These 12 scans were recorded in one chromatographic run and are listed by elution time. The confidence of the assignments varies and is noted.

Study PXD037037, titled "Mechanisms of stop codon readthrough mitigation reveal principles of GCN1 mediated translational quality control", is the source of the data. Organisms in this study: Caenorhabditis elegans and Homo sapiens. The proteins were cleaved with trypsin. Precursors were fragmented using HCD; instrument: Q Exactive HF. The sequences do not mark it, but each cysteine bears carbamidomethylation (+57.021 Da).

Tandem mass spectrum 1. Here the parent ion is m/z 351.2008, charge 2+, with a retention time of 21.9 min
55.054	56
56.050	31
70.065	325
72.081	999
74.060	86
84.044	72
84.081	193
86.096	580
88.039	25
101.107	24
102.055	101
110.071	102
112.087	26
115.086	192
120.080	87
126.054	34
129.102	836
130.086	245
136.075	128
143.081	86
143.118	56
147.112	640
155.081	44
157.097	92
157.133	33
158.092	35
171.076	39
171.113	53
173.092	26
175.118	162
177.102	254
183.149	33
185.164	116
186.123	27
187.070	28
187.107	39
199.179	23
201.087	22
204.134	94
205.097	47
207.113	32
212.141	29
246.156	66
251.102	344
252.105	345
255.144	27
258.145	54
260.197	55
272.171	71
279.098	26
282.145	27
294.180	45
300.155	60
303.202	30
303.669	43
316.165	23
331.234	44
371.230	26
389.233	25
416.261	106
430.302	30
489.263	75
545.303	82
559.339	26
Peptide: GVEGLAR
Est. probability: 45%
Could also be: none of these (55%)
Matched peaks:
ion	m/z
immonium V	72.081
immonium E-H2O	84.044
immonium L/I	86.096
immonium E	102.055
immonium R-NH3	112.087
a2	129.102
b2	157.097
y1-NH3	158.092
y1	175.118
y2	246.156
a3	258.145
EGL-H2O internal	282.145
EGL internal	300.155
y4	416.261
y5	545.303

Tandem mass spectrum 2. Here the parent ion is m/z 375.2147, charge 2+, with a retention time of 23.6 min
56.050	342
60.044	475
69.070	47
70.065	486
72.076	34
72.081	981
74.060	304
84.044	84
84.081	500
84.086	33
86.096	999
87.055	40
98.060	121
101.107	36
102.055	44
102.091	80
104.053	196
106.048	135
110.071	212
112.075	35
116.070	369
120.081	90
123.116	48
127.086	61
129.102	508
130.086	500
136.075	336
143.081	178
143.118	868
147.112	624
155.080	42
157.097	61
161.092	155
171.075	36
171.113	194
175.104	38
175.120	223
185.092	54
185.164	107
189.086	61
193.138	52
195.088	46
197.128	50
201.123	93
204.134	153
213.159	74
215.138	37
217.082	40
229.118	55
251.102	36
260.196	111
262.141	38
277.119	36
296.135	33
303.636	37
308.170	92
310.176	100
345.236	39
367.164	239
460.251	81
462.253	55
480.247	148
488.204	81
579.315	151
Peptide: unidentified

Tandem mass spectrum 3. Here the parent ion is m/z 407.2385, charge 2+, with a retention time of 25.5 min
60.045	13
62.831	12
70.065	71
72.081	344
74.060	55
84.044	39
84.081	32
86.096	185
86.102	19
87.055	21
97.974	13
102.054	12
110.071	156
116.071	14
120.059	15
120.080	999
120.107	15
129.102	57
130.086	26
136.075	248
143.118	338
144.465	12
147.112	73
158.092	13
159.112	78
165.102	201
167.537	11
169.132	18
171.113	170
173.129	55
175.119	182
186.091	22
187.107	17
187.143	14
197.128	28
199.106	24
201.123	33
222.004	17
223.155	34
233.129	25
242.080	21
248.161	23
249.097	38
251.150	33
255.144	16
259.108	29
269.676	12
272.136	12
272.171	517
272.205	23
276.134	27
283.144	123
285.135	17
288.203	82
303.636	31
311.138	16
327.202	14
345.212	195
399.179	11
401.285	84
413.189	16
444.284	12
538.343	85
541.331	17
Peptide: no peptide assigned

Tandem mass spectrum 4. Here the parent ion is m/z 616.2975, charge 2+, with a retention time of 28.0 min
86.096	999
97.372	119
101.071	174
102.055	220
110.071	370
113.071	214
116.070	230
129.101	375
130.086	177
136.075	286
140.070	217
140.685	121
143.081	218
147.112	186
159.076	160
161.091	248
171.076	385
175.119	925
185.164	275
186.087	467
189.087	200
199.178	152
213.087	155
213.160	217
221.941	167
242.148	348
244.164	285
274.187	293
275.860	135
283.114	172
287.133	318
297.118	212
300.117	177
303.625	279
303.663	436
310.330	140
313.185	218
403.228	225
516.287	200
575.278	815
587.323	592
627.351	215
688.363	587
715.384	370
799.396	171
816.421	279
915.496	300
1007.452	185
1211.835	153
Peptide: ETGQQIGDEVR
Est. probability: 95%
Molecular formula: C49H82N16O21; Protein's organism: Homo sapiens
Matched peaks:
ion	m/z
immonium L/I	86.096
immonium Q	101.071
a1	102.055
y1	175.119
b2-H2O	213.087
y2	274.187
TGQ internal	287.133
y3	403.228
y5	575.278
y6	688.363
y7-NH3	799.396
y7	816.421
Probable second peptide in the scan: STESLQANVQR/2 at m/z 616.81, with b2 189.087, y4 516.287, y5 587.323, y6 715.384, y8 915.496

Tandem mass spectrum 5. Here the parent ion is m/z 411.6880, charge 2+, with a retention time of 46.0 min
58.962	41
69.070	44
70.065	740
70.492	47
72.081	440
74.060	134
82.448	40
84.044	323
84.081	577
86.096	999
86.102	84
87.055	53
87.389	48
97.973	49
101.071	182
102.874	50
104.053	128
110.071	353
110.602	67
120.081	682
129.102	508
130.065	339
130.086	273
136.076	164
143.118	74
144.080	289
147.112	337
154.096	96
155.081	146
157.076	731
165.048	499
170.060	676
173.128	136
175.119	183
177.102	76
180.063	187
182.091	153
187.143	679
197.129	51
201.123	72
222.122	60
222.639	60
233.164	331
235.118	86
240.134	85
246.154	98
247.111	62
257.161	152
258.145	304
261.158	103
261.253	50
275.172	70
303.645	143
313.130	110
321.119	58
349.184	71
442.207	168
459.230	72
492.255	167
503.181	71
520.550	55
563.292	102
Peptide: no peptide assigned

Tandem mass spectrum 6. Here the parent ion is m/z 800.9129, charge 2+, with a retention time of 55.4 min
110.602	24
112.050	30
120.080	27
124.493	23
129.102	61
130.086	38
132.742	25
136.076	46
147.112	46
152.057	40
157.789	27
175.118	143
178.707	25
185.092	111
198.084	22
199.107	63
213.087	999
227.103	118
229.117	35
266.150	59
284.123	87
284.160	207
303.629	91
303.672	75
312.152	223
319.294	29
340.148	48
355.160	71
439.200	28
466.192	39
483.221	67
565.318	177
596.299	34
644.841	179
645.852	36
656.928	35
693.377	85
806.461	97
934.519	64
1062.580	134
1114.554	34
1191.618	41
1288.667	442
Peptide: no peptide assigned

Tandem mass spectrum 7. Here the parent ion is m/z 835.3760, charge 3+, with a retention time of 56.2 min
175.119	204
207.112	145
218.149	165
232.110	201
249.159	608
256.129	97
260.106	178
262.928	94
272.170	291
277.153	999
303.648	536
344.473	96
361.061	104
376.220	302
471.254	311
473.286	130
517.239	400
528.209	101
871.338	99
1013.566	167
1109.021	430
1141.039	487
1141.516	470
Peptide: unassigned

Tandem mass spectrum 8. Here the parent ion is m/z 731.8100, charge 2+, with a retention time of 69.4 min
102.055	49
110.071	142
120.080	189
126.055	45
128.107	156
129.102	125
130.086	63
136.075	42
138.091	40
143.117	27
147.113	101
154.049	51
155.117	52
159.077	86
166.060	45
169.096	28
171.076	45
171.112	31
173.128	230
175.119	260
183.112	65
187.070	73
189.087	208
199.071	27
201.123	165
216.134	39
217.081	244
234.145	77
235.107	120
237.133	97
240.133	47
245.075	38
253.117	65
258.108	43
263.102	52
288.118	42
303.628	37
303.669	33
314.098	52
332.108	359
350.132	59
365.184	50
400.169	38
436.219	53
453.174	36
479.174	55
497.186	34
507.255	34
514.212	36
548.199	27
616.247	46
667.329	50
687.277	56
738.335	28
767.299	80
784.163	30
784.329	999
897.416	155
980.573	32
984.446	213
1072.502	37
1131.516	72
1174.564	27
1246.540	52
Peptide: SEDSGHGADIEM[Oxidation]AK
Est. probability: 45%
Could also be: none of these (55%)
Matched peaks:
ion	m/z
immonium E	102.055
immonium H	110.071
y1-H2O	129.102
y1-NH3	130.086
y1	147.113
a2	189.087
b2-H2O	199.071
y2-NH3	201.123
b2	217.081
b3-H2O	314.098
b3	332.108
y3	365.184
y11	1131.516
y12	1246.540

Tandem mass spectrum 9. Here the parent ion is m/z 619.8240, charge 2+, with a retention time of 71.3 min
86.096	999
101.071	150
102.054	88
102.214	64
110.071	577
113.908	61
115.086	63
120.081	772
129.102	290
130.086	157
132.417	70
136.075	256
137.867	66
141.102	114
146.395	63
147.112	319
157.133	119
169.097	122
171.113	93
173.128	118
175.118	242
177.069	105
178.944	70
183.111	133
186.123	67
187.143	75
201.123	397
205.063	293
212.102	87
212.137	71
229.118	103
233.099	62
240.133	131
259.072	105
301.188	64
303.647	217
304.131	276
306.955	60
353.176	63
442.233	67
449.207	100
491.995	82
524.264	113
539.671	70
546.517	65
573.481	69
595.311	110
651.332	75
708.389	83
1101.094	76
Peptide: M[Oxidation]GVQVLATFEK
Est. probability: 90%
Molecular formula: C55H91N13O17S; Protein's organism: Homo sapiens
Matched peaks:
ion	m/z
immonium L/I	86.096
immonium Q	101.071
immonium E	102.054
immonium F	120.081
y1-H2O	129.102
y1-NH3	130.086
y1	147.112
a2	177.069
b2	205.063
b3-CH4SO	240.133
b3	304.131
y4	524.264
y5	595.311
y6	708.389

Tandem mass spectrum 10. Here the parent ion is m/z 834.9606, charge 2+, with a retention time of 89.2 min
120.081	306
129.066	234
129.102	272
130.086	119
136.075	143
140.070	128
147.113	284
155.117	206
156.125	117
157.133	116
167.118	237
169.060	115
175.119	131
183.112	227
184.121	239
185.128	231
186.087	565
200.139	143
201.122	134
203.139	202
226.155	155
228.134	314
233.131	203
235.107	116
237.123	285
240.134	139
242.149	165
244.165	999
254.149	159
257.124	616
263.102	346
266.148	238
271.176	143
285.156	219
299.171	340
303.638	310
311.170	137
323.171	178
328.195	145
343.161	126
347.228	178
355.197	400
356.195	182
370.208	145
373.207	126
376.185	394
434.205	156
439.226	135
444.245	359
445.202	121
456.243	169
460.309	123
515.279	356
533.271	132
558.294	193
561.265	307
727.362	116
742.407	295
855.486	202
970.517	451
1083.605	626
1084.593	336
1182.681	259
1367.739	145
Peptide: QVDIEKELVKNEPK
Est. probability: 75%
Could also be: none of these (25%)
Matched peaks:
ion	m/z
y1-H2O	129.102
y1-NH3	130.086
y1	147.113
a2	200.139
y2-H2O	226.155
b2	228.134
y2	244.165
b3	343.161
y3-H2O	355.197
y3	373.207
b4	456.243
b10	1182.681

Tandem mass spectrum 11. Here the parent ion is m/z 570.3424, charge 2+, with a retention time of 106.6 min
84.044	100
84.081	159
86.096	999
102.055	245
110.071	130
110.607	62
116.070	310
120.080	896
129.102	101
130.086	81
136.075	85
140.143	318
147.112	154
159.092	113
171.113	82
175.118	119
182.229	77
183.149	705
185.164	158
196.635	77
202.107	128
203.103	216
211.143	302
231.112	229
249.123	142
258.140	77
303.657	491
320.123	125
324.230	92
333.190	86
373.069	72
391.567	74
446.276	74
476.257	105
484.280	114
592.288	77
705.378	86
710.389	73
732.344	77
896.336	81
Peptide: no confident match

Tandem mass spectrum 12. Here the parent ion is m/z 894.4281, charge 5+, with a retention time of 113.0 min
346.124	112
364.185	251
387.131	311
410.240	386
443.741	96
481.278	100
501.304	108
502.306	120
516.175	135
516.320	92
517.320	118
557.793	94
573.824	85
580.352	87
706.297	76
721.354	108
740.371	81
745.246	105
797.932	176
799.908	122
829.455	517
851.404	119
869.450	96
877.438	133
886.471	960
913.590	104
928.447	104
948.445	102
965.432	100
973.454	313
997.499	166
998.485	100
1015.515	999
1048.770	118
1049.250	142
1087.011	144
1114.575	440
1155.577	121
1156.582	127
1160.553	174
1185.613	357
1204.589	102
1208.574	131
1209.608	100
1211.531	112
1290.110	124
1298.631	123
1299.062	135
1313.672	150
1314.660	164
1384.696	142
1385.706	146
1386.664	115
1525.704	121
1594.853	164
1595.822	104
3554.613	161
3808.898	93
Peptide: no confident match